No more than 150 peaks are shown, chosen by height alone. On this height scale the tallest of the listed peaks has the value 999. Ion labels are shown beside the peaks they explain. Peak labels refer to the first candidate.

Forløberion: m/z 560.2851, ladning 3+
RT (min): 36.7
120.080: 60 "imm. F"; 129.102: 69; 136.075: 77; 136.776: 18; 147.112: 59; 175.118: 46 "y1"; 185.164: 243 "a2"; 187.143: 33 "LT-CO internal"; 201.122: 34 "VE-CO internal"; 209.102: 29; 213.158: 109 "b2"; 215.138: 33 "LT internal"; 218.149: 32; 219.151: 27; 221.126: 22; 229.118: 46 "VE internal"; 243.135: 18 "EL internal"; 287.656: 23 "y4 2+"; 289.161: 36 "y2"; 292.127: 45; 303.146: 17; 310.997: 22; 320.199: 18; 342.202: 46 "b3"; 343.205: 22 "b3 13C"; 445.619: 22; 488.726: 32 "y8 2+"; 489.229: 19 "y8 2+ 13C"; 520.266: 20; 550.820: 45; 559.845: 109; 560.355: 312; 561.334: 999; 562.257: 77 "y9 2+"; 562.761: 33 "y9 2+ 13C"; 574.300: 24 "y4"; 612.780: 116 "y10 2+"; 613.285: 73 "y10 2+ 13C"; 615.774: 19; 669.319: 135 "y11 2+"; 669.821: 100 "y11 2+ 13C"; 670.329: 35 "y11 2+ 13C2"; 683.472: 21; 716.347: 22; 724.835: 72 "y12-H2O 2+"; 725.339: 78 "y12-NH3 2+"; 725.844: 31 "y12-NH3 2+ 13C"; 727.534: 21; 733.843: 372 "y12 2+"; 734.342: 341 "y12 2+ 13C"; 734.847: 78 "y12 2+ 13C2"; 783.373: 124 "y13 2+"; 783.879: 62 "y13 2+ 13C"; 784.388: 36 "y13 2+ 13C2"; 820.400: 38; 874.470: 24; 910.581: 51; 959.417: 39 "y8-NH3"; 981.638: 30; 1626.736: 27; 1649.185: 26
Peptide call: LVELTFGTEDRENR (99%)
Matched intensity: 54%
Cleavages seen: 9 of 13
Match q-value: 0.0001
Protein match: Nuclear export mediator factor NEMF (CELE_Y82E9BR.18, Q9BKR5)
Position in protein: 97-110
Precursor neutral mass: 1677.833 Da
Order not shown by the fragments: G7-D10, R11-E12

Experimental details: The sample is from Caenorhabditis elegans. Experimental condition: material: embryos; treatment: heat stress (26 °C); extract: GFP-Trap immunoprecipitation. Protease: trypsin. The instrument was Orbitrap Exploris 480, and the fragmentation method was HCD.